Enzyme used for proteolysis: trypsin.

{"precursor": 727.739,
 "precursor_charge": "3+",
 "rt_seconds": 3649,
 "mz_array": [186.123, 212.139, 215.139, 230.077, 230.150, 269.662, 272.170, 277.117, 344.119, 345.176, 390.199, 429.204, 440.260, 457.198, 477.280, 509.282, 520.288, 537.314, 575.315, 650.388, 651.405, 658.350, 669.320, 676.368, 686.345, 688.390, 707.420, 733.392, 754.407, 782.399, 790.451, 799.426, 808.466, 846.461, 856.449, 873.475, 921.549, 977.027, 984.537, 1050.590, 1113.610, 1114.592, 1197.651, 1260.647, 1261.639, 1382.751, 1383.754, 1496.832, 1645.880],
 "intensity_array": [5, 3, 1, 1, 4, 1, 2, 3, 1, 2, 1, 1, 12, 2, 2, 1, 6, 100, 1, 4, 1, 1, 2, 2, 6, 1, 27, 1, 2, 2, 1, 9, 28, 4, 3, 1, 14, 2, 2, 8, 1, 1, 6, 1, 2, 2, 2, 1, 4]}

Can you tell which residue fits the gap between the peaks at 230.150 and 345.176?
gap=115.026; residue=aspartate (D); residue mass=115.027

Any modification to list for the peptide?
The answer is no.

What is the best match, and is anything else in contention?
TKDNNLLGKFELTGIPPAPR [0.99]

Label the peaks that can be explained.
m/z 537.314: y5
m/z 808.466: y8
m/z 707.420: y7
m/z 921.549: y9
m/z 440.260: y4
m/z 799.426: b7
m/z 1050.590: y10
m/z 1197.651: y11
m/z 520.288: y5-17
m/z 686.345: b6
m/z 186.123: int GK
m/z 230.150: b2
m/z 650.388: y6
m/z 212.139: b2-18
m/z 856.449: b8
m/z 277.117: int FE
m/z 345.176: b3
m/z 782.399: b7-17
m/z 984.537: b9
m/z 272.170: y2
m/z 669.320: b6-17
m/z 230.077: int DN
m/z 790.451: y8-18
m/z 658.350: a6
m/z 344.119: int DNN
m/z 215.139: int LT
m/z 390.199: int FEL
m/z 1113.610: b10-18
m/z 1114.592: b10-17
m/z 1260.647: b11

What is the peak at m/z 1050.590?
The peak at m/z 1050.590 is y10: the last 10 residues (ELTGIPPAPR), charge 1+.

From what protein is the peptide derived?
Endoplasmic reticulum chaperone BiP (SMACR_06157, A0A8S8ZYZ2), residues 483 to 502; the same sequence is also encoded elsewhere (other genes: 1).